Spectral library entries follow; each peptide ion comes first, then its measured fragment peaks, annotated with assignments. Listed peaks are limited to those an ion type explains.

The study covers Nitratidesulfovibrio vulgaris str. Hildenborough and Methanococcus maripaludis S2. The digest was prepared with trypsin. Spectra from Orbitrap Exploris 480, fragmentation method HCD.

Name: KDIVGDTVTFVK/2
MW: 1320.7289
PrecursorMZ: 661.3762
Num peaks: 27
101.108 8 a1
120.081 65 immonium F
129.103 100 y1-H2O
130.087 10 y1-NH3
147.114 25 y1
226.120 12 b2-H2O
227.103 13 b2-NH3
244.130 20 b2
246.184 11 y2
357.217 16 b3
393.252 11 y3
428.289 9 a4
456.290 12 b4
494.300 15 y4
652.369 8 precursor-H2O++
652.864 13 precursor-NH3++
694.423 10 y6
828.444 8 b8
866.466 56 y8
911.490 11 b9-H2O
929.501 13 b9
965.535 42 y9
1058.558 7 b10-H2O
1076.565 15 b10
1078.620 22 y10
1175.647 8 b11
1193.646 35 y11
Probability correct: 99%

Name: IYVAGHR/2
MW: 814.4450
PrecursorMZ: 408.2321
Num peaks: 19
110.072 2 immonium H
136.076 35 immonium Y
158.093 2 y1-NH3
175.120 12 y1
235.145 6 int. YV-CO
249.161 48 a2
263.139 2 int. YV
270.157 4 y5++
277.156 26 b2
351.688 5 y6++
352.178 2 y3-NH3
369.201 14 y3
376.224 2 b3
423.213 3 y4-NH3
440.238 51 y4
522.280 5 y5-NH3
539.307 100 y5
685.346 2 y6-NH3
702.372 44 y6
Probability correct: 99%

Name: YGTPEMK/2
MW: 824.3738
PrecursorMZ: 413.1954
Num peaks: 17
102.055 7 immonium E
104.053 5 immonium M
129.102 27 y1-H2O
130.087 10 y1-NH3
136.076 100 immonium Y
147.113 14 y1
193.098 6 a2
221.092 15 b2
227.103 8 int. PE
278.153 20 y2
294.148 5 a3
322.660 4 y6-H2O++
404.185 4 precursor-H2O++
504.250 41 y4
605.296 11 y5
644.308 24 y6-H2O
662.320 33 y6
Probability correct: 99%